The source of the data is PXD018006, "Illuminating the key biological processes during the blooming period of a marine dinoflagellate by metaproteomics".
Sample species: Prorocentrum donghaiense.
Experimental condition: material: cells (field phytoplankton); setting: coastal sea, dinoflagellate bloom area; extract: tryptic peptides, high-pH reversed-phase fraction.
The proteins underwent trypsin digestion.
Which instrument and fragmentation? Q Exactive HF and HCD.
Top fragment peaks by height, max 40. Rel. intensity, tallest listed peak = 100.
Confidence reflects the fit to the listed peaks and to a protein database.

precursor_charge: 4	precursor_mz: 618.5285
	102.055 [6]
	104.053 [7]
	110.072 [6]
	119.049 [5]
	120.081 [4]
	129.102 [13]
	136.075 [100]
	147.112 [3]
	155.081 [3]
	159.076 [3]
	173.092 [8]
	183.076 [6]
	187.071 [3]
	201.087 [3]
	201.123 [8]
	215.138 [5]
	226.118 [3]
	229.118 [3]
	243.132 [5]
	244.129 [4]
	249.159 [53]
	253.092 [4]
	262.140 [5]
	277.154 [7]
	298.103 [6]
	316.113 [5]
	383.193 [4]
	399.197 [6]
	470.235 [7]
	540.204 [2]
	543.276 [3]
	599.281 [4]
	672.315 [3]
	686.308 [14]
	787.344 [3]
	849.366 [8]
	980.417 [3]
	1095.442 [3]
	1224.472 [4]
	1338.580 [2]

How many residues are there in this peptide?
It contains 21 residues.

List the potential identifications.
1) YIEADIDADKLEDMYSEAHDK: 0.99

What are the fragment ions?
imm(Y) 136.075, a2 249.159, y6 686.308, y1-H2O 129.102, DI-CO internal 201.123, y7 849.366, EA-CO internal 173.092, b2 277.154, imm(M) 104.053, y4 470.235, imm(E) 102.055, y3 399.197, imm(H) 110.072, EA-H2O internal 183.076, EAD-H2O internal 298.103, EAD internal 316.113, IE internal 243.132, IE-CO internal 215.138, y2 262.140, HD internal 253.092, y10 1224.472, y5 599.281, y2-H2O 244.129, DI internal 229.118, y1 147.112, AD internal 187.071, y9 1095.442, AD-CO internal 159.076, y8 980.417, EA internal 201.087

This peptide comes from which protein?
Large ribosomal subunit protein uL18 C-terminal eukaryotes domain-containing protein (PCOR1329_LOCUS61581, A0ABN9VVD0, Prorocentrum cordatum), residues 231 to 251; number of other genes with the same peptide: 1.

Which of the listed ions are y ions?
y1, y2, y3, y4, y5, y6, y7, y8, y9 and y10.

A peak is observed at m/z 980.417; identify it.
m/z 980.417: y8, the last 8 residues (MYSEAHDK), charge 1+.

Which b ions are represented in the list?
b2.